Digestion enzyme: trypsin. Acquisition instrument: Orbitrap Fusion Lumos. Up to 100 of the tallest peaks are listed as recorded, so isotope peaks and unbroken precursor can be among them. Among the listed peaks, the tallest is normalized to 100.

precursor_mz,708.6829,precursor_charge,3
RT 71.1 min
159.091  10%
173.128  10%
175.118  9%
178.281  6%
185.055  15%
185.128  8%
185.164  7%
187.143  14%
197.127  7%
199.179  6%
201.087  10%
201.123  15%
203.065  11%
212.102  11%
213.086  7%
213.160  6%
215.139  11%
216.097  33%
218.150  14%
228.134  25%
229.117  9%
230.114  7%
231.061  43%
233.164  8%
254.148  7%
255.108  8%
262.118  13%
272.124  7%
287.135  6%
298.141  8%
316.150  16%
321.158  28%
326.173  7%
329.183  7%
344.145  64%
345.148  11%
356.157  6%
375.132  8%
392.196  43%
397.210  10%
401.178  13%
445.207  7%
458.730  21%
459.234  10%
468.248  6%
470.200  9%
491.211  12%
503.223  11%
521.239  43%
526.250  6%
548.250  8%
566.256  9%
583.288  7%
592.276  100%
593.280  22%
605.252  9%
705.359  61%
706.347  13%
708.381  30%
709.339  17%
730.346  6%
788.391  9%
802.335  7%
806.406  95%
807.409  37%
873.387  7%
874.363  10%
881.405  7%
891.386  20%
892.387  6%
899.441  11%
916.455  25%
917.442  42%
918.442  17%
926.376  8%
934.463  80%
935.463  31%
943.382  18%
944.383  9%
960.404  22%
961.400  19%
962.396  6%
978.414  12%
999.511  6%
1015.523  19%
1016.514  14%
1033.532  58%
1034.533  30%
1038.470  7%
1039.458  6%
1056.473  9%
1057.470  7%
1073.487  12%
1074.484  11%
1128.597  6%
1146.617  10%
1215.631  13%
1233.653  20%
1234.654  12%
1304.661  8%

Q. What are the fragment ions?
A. 185.13 int(LA), 185.16 int(IV-CO), 187.14 int(TL-CO), 197.13 int(TL-H2O), 201.09 int(AE), 201.12 y2-NH3+, 203.07 a2+, 212.10 int(QT-H2O), 213.16 int(IV), 215.14 int(TL), 216.10 int(NT), 218.15 y2+, 228.13 int(VQ), 229.12 int(DL), 230.11 int(QT), 231.06 b2+, 262.12 int(FN), 272.12 int(AEA), 287.14 int(TNA), 316.15 a3+, 321.16 y3+, 329.18 int(VQT), 344.15 b3+, 345.15 b3+ isotope, 375.13 int(AEAC), 392.20 y4+, 401.18 int(NTNA), 458.73 y9-H2O++, 459.23 y9-H2O++ isotope, 491.21 b4+, 503.22 y5-H2O+, 521.24 y5+, 592.28 y6+, 593.28 y6+ isotope, 605.25 b5+, 705.36 y7+, 788.39 y8-H2O+, 802.34 b7-H2O+, 806.41 y8+, 807.41 y8+ isotope, 874.36 b8-NH3+, 891.39 b8+, 892.39 b8+ isotope, 916.46 y9-H2O+, 917.44 y9-NH3+, 918.44 y9-NH3+ isotope, 934.46 y9+, 935.46 y9+ isotope, 960.40 b9-H2O+, 961.40 b9-H2O+ isotope, 962.40 b9-H2O+ 2nd isotope, 978.41 b9+, 1015.52 y10-H2O+, 1016.51 y10-NH3+, 1033.53 y10+, 1034.53 y10+ isotope, 1073.49 b10-H2O+, 1074.48 b10-H2O+ isotope, 1128.60 y11-H2O+, 1146.62 y11+, 1215.63 y12-H2O+, 1233.65 y12+, 1234.65 y12+ isotope

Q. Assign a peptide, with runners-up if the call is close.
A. DDLFNTNASIVQTLAEACAK (prob. 99%)

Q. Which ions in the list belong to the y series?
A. y2, y3, y4, y5, y6, y7, y8, y9, y10, y11 and y12.

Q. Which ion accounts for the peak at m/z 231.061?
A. The ion b2+ gives the peak at m/z 231.061; it corresponds to the first 2 residues (DD), charge 1+.

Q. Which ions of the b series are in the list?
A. b2, b3, b4, b5, b8 and b9.

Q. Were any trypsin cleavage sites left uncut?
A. None.